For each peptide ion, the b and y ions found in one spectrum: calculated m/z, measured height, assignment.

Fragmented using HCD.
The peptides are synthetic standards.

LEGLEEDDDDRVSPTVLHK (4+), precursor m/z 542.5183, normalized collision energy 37
147.11 31 y1
243.13 100 b2
248.67 4 y4^2+
261.16 3 y7^3+
284.17 91 y2
300.16 77 b3
347.72 15 y6^2+
397.26 40 y3
413.24 8 b4
496.32 21 y4
518.82 15 y9^2+
576.33 28 y10^2+
597.37 20 y5
633.84 31 y11^2+
644.27 5 b11^2+
685.33 3 y18^3+
691.36 23 y12^2+
694.42 27 y6
748.87 41 y13^2+
781.46 9 y7
813.39 44 y14^2+
877.91 34 y15^2+
962.97 4 y17^2+

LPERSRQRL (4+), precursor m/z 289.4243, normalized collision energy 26
132.10 1 y1
272.50 4 y6^3+
315.52 3 y7^3+
330.20 1 y5^2+
341.87 2 b8^3+
347.87 100 y8^3+
416.26 1 y3
472.77 1 y7^2+

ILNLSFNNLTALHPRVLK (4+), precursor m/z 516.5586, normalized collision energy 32
147.11 33 y1
227.18 41 b2
260.20 12 y2
341.22 33 b3
375.24 26 y6^2+
431.78 11 y7^2+
454.30 5 b4
467.30 20 y8^2+
517.83 100 y9^2+
541.33 9 b5
574.37 31 y10^2+
612.42 80 y5
631.39 23 y11^2+
688.40 21 b6
688.41 21 y12^2+
749.48 35 y6
802.45 7 b7
805.46 20 y14^2+
862.56 10 y7
933.60 14 y8
1034.65 11 y9

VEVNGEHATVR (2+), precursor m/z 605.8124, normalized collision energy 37
175.12 20 y1
229.12 100 b2
274.19 5 y2
292.17 15 y5^2+
328.19 5 b3
356.69 1 y6^2+
375.24 15 y3
385.20 11 y7^2+
442.22 34 y8^2+
442.23 34 b4
446.27 31 y4
491.76 22 y9^2+
556.28 9 y10^2+
583.33 52 y5
712.37 13 y6
765.35 3 b7
769.40 52 y7
836.39 2 b8
883.44 85 y8
937.44 1 b9
982.51 54 y9
1111.55 11 y10

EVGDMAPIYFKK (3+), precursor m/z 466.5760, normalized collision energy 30
147.11 11 y1
229.12 5 b2
275.21 12 y2
293.17 2 y4^2+
349.72 1 y5^2+
398.24 65 y6^2+
401.17 4 b4
422.28 16 y3
433.76 22 y7^2+
499.28 12 y8^2+
532.21 2 b5
556.79 3 y9^2+
585.34 44 y4
603.24 3 b6
634.84 1 y11^2+
698.42 15 y5
795.48 100 y6
866.51 20 y7
997.55 4 y8

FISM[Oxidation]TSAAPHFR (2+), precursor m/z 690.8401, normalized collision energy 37
175.12 30 y1
261.16 27 b2
322.19 16 y2
348.19 11 b3
443.73 3 y8^2+
459.25 9 y3
556.30 100 y4
627.34 41 y5
698.37 42 y6
785.41 69 y7
886.45 81 y8
1033.49 3 y9
1120.52 15 y10

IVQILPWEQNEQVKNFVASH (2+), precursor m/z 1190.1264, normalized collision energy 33
156.08 16 y1
213.16 12 b2
243.11 13 y2
314.15 10 y3
341.22 100 b3
454.30 31 b4
674.33 7 y6
802.42 8 y7
901.49 5 y8
906.94 14 y15^2+
963.48 4 y16^2+
1158.59 5 y10
1272.63 5 y11
1400.69 6 y12
1812.87 16 y15

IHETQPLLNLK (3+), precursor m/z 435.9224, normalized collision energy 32
147.11 25 y1
251.15 62 b2
260.20 28 y2
305.15 5 b5^2+
349.23 38 y6^2+
353.68 3 b6^2+
374.24 36 y3
380.19 45 b3
481.24 28 b4
487.32 100 y4
600.41 41 y5
609.30 46 b5
697.46 67 y6

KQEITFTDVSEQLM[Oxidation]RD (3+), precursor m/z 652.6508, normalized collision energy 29
134.04 22 y1
257.16 4 b2
275.64 4 y4^2+
290.15 42 y2
339.67 6 y5^2+
386.20 9 b3
424.73 7 b7^2+
437.18 47 y3
447.70 9 y7^2+
482.24 15 b8^2+
497.24 5 y8^2+
499.29 30 b4
531.78 8 b9^2+
550.27 54 y4
575.29 11 b10^2+
600.34 34 b5
678.32 62 y5
747.40 39 b6
807.37 43 y6
848.45 17 b7
894.40 99 y7
963.48 100 b8
993.47 11 y8
1062.55 24 b9
1108.49 8 y9
1149.58 6 b10

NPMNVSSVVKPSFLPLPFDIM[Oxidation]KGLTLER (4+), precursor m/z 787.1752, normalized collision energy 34
175.12 24 y1
212.10 22 b2
304.16 5 y2
343.14 37 b3
408.75 4 y7^2+
417.25 24 y3
457.19 16 b4
479.26 4 y12^3+
482.27 9 y8^2+
518.29 13 y4
538.81 10 y9^2+
556.25 16 b5
596.32 7 y10^2+
631.38 7 y5
643.29 4 b6
669.86 4 y11^2+
688.40 43 y6
718.38 100 y12^2+
740.08 6 y19^3+
774.93 8 y13^2+
799.42 3 b15^2+
816.49 22 y7
823.45 53 y14^2+
829.39 5 b8
835.14 4 y22^3+
864.15 6 y23^3+
879.99 6 y15^2+
928.46 5 b9
935.19 4 y25^3+
953.53 5 y16^2+
963.53 12 y8
997.04 4 y17^2+
1045.57 32 y18^2+
1076.61 7 y9
1109.62 6 y19^2+
1191.64 6 y10
1338.71 5 y11
1435.76 22 y12
1645.90 11 y14

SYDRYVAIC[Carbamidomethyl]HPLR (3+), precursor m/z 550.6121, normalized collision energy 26
175.12 29 y1
261.66 18 y4^2+
341.68 35 y5^2+
385.26 85 y3
398.22 28 y6^2+
522.23 13 b4
522.31 62 y4
633.29 26 b10^2+
682.35 100 y5
685.29 13 b5
700.37 18 y11^2+
784.36 23 b6
795.43 18 y6
855.40 72 b7
866.47 17 y7
968.48 43 b8
1128.51 22 b9

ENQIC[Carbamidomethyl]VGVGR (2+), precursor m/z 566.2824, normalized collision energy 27
175.12 2 y1
232.14 23 y2
244.09 7 b2
324.17 2 y6^2+
331.21 5 y3
372.15 19 b3
380.71 2 y7^2+
388.23 56 y4
444.74 6 y8^2+
485.24 6 b4
487.30 28 y5
501.76 3 y9^2+
645.27 2 b5
647.33 100 y6
744.33 1 b6
760.41 41 y7
888.47 16 y8
900.42 1 b8
1002.51 1 y9

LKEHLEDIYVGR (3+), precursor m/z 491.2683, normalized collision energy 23
175.12 11 y1
232.14 21 y2
242.19 9 b2
247.64 21 y4^2+
304.18 6 y5^2+
331.21 45 y3
361.70 31 y6^2+
375.71 39 b6^2+
426.22 11 y7^2+
433.22 49 b7^2+
482.76 45 y8^2+
489.77 64 b8^2+
494.27 100 y4
508.29 15 b4
571.30 33 b9^2+
615.81 41 y10^2+
679.86 45 y11^2+
722.38 34 y6
851.43 15 y7
865.44 14 b7
978.53 9 b8

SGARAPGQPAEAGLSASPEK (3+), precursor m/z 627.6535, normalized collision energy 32
145.06 2 b2
147.11 4 y1
216.10 1 b3
270.65 1 b6^2+
276.16 1 y2
363.19 17 b8^2+
366.20 1 y7^2+
372.20 3 b4
373.21 27 y3
411.71 15 b9^2+
443.24 8 b5
447.23 13 b10^2+
460.24 13 y4
511.75 10 b11^2+
531.28 8 y5
540.29 1 b6
547.27 4 b12^2+
575.78 5 b13^2+
578.80 19 y12^2+
597.31 10 b7
618.31 24 y6
632.33 1 b14^2+
711.36 1 b16^2+
725.37 100 b8
731.39 9 y7
788.41 34 y8
859.45 28 y9
868.95 1 y18^2+
893.46 6 b10
988.49 26 y10
1022.50 4 b11
1059.53 10 y11
1093.54 1 b12
1150.56 4 b13
1156.58 13 y12